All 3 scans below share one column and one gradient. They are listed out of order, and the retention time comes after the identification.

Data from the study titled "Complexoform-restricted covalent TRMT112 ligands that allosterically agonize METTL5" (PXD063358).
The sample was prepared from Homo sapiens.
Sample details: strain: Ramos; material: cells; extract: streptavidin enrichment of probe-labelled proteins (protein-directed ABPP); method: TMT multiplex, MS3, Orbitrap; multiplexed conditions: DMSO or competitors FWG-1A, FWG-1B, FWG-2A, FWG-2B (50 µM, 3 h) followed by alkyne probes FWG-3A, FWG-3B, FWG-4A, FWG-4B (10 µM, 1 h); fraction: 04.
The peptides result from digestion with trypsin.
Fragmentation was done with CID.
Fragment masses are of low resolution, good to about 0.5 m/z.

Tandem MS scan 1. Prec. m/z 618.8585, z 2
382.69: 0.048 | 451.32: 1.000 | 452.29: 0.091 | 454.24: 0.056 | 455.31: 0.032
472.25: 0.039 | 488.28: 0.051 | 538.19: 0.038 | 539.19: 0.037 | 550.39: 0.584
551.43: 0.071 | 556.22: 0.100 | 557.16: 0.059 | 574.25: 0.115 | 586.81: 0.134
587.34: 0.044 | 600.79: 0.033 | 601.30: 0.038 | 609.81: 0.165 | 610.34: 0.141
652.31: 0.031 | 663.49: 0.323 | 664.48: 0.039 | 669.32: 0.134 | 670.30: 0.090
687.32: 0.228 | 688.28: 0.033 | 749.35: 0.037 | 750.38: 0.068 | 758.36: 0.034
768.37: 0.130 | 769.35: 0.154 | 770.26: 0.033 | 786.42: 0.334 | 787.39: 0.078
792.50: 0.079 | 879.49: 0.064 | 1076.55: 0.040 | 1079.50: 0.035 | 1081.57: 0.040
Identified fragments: [(451.32, "y1 +K(+304.21)"), (550.39, "y2 +V"), (663.49, "y3 +L"), (792.50, "y4 +E"), (879.49, "y5 +S"), (574.25, "b6"), (687.32, "b7 +L"), (786.42, "b8 +V"), (556.22, "b6-H2O"), (669.32, "b7-H2O"), (768.37, "b8-H2O"), (769.35, "b8-NH3"), (758.36, "a8"), (609.81, "parent-H2O^2"), (452.29, "y1 iso1"), (551.43, "y2 iso1"), (664.48, "y3 iso1"), (688.28, "b7 iso1"), (770.26, "b8-NH3 iso1"), (787.39, "b8 iso1")]
Candidates:
1. SGVNSELVK(+304.21) (prob. 0.99)
RT (min): 31.1

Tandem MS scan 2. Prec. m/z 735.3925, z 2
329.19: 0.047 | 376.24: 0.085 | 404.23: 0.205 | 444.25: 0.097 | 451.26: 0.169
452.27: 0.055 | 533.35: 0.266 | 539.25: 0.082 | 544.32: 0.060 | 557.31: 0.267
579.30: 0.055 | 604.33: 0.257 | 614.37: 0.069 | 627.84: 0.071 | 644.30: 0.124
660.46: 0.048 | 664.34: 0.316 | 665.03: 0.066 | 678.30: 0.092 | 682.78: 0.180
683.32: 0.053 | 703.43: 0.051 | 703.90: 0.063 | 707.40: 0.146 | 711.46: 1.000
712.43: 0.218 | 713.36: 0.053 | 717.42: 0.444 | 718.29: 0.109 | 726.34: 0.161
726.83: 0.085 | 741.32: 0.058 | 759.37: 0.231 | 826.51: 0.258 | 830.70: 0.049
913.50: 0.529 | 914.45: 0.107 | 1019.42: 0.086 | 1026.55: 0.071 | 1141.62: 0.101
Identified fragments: [(451.26, "y1 +K(+304.21)"), (614.37, "y2 +Y"), (711.46, "y3 +P"), (826.51, "y4 +D"), (913.50, "y5 +S"), (1026.55, "y6 +I"), (1141.62, "y7 +D"), (627.84, "y8^2 +L"), (329.19, "b3 +SQL"), (444.25, "b4 +D"), (557.31, "b5 +I"), (644.30, "b6 +S"), (759.37, "b7 +D"), (1019.42, "b9 +PY"), (539.25, "b5-H2O"), (741.32, "b7-H2O"), (726.34, "parent-H2O^2"), (452.27, "y1 iso1"), (712.43, "y3 iso1"), (914.45, "y5 iso1")]
Candidates:
1. SQLDISDPYK(+304.21) (prob. 0.99)
RT (min): 53.1

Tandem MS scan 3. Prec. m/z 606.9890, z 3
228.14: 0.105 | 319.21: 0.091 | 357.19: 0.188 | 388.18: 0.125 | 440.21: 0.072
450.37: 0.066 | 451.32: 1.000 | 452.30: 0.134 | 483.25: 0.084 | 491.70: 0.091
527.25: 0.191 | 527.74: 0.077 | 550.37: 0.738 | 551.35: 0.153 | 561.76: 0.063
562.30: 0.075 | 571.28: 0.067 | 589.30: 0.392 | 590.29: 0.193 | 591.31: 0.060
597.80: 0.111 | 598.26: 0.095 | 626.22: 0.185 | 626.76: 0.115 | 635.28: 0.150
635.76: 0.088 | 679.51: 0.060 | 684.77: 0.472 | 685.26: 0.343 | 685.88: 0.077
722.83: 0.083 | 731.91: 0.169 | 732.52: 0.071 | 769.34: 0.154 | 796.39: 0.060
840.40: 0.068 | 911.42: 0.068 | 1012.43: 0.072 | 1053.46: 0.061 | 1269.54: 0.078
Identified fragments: [(451.32, "y1 +K(+304.21)"), (550.37, "y2 +V"), (679.51, "y3 +E"), (731.91, "y11^2"), (796.39, "y12^2 +E"), (228.14, "b2 +NL"), (357.19, "b3 +E"), (769.34, "b6 +PEW"), (840.40, "b7 +A"), (911.42, "b8 +A"), (491.70, "b9^2 +A"), (1053.46, "b10 +A"), (527.25, "b10^2"), (1269.54, "b12 +SE"), (635.28, "b12^2"), (684.77, "b13^2 +V"), (722.83, "y11-H2O^2"), (561.76, "b11-H2O^2"), (626.22, "b12-H2O^2"), (452.30, "y1 iso1"), (551.35, "y2 iso1")]
Candidates:
1. NLEPEWAAAASEVK(+304.21) (prob. 0.99)
RT (min): 85.5